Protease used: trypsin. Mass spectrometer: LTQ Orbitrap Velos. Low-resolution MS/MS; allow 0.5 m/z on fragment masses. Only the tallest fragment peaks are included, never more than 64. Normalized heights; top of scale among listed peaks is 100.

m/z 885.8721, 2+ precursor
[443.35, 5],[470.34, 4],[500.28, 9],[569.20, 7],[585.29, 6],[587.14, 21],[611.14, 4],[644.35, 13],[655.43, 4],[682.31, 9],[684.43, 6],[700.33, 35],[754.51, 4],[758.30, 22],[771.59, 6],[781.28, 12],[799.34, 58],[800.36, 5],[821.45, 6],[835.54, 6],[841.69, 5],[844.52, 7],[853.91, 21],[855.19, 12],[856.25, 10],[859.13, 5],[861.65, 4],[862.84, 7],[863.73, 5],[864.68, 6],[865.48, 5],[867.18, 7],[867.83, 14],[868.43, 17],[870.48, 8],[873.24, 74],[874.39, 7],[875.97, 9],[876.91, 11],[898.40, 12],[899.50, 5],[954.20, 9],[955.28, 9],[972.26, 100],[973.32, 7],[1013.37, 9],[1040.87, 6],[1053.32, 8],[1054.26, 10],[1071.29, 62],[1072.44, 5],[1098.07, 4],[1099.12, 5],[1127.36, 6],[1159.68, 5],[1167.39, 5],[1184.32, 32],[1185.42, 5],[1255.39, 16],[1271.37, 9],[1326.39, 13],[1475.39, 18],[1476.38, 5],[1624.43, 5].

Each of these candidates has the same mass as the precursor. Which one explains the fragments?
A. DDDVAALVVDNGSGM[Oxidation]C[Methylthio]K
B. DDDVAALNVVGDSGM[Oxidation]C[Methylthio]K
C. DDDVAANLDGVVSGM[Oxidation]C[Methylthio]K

A

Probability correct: 99%
Peak assignments: [(500.28, "y_4"), (587.14, "y_5 or b_6"), (644.35, "y_6"), (682.31, "b_7-H2O"), (700.33, "b_7"), (758.30, "y_7"), (781.28, "b_8-H2O"), (799.34, "b_8"), (800.36, "b_8 isotope"), (855.19, "y_8-H2O"), (873.24, "y_8"), (874.39, "y_8 isotope"), (876.91, "prec-H2O^2+"), (898.40, "b_9"), (899.50, "b_9 isotope"), (954.20, "y_9-H2O"), (955.28, "y_9-NH3"), (972.26, "y_9"), (973.32, "y_9 isotope"), (1013.37, "b_10"), (1053.32, "y_10-H2O"), (1054.26, "y_10-NH3"), (1071.29, "y_10"), (1072.44, "y_10 isotope"), (1127.36, "b_11"), (1184.32, "y_11"), (1185.42, "y_11 isotope"), (1255.39, "y_12"), (1271.37, "b_13"), (1326.39, "y_13"), (1475.39, "b_15"), (1476.38, "b_15 isotope"), (1624.43, "b_16")]